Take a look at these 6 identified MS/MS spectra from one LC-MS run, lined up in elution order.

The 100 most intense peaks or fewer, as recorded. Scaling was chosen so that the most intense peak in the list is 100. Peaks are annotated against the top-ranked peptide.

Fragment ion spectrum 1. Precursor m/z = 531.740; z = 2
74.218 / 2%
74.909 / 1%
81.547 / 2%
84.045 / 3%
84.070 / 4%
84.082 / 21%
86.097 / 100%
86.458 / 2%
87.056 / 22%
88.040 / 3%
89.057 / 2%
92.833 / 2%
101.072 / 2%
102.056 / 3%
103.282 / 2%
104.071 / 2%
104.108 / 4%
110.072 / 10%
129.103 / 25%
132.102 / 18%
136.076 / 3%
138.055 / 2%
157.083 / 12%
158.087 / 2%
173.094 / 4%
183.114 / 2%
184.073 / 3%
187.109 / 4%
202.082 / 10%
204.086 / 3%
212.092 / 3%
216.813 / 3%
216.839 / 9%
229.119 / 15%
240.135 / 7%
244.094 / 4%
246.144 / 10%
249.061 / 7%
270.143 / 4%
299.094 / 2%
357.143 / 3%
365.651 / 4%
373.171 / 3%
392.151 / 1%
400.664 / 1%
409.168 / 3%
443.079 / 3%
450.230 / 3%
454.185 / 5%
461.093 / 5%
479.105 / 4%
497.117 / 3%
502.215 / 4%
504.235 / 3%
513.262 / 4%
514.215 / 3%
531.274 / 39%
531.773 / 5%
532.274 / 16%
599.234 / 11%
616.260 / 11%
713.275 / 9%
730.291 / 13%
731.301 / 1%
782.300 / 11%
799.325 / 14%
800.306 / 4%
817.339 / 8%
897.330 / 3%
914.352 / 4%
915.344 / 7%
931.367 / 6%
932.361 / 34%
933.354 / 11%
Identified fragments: 84.045 imm. E-H2O, 84.082 imm. K-NH3, 86.097 imm. L/I, 87.056 imm. N, 88.040 imm. D, 132.102 y1, 184.073 int. NS-H2O, 202.082 int. NS, 229.119 y2-NH3, 240.135 b2-H2O, 244.094 int. EN, 246.144 y2, 357.143 b6-NH3++, 365.651 b6++, 373.171 b3, 409.168 b7++, 502.215 b4, 599.234 b5-NH3, 616.260 b5, 713.275 b6-NH3, 730.291 b6, 799.325 b7-H2O, 800.306 b7-NH3, 817.339 b7, 914.352 b8-NH3, 931.367 b8
ID: KEDENNSNI, 99%

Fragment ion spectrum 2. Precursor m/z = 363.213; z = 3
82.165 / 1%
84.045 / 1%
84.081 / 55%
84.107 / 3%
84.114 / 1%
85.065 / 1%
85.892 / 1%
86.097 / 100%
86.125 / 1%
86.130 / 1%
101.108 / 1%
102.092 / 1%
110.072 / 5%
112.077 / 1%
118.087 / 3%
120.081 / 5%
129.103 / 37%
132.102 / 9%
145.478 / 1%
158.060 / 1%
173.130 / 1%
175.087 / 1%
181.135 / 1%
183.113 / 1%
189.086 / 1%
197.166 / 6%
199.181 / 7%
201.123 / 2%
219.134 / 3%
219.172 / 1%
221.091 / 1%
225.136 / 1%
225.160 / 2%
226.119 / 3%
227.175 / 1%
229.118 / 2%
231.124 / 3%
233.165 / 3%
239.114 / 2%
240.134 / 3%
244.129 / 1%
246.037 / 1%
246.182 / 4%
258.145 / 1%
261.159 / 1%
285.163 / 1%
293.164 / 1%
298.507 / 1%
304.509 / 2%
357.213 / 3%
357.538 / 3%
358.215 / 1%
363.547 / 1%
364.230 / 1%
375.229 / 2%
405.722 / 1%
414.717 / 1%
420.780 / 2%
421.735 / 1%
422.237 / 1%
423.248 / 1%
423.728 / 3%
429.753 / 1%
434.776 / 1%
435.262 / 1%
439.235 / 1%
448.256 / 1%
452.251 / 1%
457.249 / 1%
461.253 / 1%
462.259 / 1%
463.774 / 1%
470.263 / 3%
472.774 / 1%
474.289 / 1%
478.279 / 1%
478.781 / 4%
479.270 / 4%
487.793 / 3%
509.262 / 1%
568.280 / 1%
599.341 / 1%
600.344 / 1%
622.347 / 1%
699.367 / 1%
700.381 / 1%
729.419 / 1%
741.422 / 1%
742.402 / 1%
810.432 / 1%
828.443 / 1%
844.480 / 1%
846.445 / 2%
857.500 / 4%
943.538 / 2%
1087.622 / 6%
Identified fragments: 84.081 imm. K-NH3, 86.097 imm. L/I, 101.108 a1, 110.072 imm. H, 120.081 imm. F, 132.102 y1, 189.086 int. TS, 201.123 y2-H2O, 219.134 y2, 225.160 b2-NH3, 233.165 int. IF-CO, 239.114 int. HT, 261.159 int. IF, 357.213 prec-H2O+++, 357.538 prec-NH3+++, 414.717 y7-H2O++, 423.728 y7++, 435.262 b7++, 439.235 y4-H2O, 457.249 y4, 470.263 b8-NH3++, 699.367 y6, 828.443 y7-H2O, 846.445 y7, 1087.622 prec
ID: KIFNKHTSL, 90%

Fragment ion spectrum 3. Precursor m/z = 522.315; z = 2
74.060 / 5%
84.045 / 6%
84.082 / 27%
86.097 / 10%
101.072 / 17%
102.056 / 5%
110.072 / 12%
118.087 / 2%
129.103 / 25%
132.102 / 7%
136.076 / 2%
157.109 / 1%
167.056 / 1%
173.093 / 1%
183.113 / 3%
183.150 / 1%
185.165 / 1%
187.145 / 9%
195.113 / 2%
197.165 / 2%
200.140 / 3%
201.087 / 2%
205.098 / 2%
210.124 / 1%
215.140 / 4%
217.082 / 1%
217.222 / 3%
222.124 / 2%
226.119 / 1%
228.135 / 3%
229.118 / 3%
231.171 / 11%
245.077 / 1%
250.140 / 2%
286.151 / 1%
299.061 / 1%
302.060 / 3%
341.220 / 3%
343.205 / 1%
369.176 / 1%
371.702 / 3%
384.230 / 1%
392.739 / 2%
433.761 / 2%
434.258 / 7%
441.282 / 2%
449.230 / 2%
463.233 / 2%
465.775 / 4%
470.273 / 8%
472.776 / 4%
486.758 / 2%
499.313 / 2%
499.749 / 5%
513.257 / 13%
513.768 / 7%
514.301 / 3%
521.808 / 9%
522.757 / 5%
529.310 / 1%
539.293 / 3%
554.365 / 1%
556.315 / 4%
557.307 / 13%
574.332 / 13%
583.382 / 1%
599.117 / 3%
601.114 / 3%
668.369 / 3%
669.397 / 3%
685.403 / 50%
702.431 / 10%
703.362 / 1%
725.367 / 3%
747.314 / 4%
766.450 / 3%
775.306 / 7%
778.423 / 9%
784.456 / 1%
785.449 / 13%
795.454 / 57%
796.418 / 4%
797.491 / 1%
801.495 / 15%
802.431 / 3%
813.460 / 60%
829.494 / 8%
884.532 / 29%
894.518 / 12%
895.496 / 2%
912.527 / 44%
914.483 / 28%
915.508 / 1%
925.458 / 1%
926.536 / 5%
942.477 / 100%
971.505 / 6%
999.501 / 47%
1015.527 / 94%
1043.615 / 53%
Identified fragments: 84.045 imm. E-H2O, 84.082 imm. K-NH3, 86.097 imm. L/I, 101.072 imm. Q, 102.056 imm. E, 132.102 y1, 231.171 y2, 286.151 b2, 341.220 y3-H2O, 343.205 b6++, 470.273 b4, 529.310 a5, 539.293 b5-H2O, 557.307 b5, 668.369 b6-NH3, 685.403 b6, 795.454 b7-H2O, 813.460 b7, 884.532 a8, 894.518 b8-H2O, 895.496 b8-NH3, 912.527 b8
ID: RELASKQVI, 98%

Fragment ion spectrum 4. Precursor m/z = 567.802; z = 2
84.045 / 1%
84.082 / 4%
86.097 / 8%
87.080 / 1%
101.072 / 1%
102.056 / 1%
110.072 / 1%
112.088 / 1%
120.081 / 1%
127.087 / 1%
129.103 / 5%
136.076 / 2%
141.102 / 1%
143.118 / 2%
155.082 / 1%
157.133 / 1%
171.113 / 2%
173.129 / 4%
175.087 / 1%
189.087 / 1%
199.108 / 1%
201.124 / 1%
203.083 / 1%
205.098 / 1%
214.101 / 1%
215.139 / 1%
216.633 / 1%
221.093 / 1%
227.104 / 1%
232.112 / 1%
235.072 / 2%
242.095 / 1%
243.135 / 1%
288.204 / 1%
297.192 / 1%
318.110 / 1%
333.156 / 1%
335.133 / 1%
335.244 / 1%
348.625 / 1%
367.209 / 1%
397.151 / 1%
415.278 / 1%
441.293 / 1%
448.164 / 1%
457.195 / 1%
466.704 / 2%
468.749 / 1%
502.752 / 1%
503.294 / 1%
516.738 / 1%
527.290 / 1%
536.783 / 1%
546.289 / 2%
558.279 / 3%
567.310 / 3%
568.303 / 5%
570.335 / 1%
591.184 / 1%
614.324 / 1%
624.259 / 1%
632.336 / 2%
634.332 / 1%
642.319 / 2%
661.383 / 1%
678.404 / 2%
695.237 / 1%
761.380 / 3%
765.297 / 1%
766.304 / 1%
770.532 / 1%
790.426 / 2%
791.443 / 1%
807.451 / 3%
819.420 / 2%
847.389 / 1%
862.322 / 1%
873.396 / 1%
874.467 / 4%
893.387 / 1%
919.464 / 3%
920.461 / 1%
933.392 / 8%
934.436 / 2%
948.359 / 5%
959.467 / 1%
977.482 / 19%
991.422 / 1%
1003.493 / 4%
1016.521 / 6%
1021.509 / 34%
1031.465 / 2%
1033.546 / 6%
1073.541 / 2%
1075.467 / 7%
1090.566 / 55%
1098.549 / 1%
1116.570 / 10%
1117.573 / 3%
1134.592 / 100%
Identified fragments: 84.045 imm. E-H2O, 86.097 imm. L/I, 102.056 imm. E, 112.088 imm. R-NH3, 120.081 imm. F, 171.113 a2, 199.108 b2, 288.204 y2, 457.195 b4, 468.749 y7++, 661.383 y5-NH3, 678.404 y5, 790.426 y6-NH3, 807.451 y6, 847.389 b7, 919.464 y7-NH3, 920.461 y7-NH3 isotope, 1003.493 b8, 1016.521 y8-NH3, 1033.546 y8, 1134.592 prec
ID: TPEEFSRRL, 90%

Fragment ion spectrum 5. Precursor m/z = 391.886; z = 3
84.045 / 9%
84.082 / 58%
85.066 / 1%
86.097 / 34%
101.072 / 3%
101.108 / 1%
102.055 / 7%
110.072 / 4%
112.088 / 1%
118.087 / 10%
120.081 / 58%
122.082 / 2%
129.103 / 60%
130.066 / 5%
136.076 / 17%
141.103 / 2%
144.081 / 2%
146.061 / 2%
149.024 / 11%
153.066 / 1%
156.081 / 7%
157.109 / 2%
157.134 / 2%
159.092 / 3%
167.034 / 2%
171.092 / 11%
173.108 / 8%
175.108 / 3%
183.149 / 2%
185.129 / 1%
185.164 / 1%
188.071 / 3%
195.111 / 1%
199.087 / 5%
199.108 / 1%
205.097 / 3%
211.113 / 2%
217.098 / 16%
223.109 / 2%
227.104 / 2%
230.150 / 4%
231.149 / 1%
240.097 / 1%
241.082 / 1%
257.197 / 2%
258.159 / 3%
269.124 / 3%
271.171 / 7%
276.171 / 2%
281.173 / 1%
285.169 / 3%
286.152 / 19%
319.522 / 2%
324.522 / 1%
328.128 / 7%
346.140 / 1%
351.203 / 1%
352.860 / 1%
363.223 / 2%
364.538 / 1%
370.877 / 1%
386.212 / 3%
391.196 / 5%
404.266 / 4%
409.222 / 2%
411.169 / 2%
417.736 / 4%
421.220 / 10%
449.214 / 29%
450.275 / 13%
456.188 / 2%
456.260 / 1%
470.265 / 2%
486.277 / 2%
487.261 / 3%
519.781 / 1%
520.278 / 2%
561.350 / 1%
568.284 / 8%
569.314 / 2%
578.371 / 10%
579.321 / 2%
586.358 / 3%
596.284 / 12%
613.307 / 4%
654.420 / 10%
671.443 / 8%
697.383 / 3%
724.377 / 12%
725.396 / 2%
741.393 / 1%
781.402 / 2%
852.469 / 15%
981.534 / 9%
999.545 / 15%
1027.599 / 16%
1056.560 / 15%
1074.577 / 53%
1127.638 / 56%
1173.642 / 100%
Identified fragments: 84.045 imm. E-H2O, 84.082 imm. K-NH3, 101.108 imm. K, 102.055 imm. E, 112.088 imm. R-NH3, 118.087 y1, 120.081 imm. F, 136.076 imm. Y, 175.108 y2, 258.159 a2, 269.124 b2-NH3, 281.173 y5-NH3++, 286.152 b2, 363.223 y6++, 386.212 prec-NH3+++, 404.266 int. FKK, 417.736 b6-H2O++, 421.220 a3, 449.214 b3, 450.275 y4, 519.781 b8-H2O++, 520.278 b8-NH3++, 561.350 y5-NH3, 578.371 y5, 596.284 b4, 724.377 b5, 852.469 b6, 981.534 b7-H2O, 999.545 b7, 1056.560 b8, 1173.642 prec
ID: REYFKKFGV, 99%

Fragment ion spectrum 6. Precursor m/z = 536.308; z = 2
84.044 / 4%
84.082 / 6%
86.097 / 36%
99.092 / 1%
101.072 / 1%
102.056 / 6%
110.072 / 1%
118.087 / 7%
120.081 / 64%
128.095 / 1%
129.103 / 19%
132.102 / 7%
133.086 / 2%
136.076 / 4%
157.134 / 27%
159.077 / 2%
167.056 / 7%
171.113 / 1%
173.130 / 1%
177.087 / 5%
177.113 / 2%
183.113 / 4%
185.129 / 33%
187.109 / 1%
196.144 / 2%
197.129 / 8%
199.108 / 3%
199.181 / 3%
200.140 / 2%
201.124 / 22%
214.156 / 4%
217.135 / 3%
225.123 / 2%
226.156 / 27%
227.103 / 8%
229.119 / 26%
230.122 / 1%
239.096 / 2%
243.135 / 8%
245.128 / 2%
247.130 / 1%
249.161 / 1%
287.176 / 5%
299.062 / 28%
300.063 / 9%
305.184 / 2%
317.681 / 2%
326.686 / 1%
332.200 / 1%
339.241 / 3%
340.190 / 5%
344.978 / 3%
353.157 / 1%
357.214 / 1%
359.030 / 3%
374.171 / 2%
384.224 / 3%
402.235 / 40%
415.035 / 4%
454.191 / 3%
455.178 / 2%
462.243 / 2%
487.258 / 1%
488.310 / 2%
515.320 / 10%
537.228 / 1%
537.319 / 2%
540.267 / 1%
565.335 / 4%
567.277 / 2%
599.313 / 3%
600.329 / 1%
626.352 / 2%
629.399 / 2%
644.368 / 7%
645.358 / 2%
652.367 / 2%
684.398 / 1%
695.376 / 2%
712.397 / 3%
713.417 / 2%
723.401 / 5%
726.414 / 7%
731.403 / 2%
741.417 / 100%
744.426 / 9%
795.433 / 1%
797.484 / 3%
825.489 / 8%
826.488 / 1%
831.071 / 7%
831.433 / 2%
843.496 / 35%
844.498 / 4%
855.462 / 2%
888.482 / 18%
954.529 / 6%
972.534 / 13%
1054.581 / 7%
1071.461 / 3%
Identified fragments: 84.044 imm. E-H2O, 86.097 imm. L/I, 102.056 imm. E, 118.087 y1, 201.124 a2, 229.119 b2, 230.122 b2 isotope, 247.130 y2, 599.313 b5, 629.399 y5, 695.376 b6-NH3, 712.397 b6, 726.414 y6-H2O, 744.426 y6, 825.489 b7, 826.488 b7 isotope, 843.496 y7, 844.498 y7 isotope, 954.529 b8, 972.534 y8
ID: VEVDRILEV, 99%

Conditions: Sample species: Homo sapiens. The spectra come from peptides that were not subjected to protease digestion. MS instrument: orbitrap.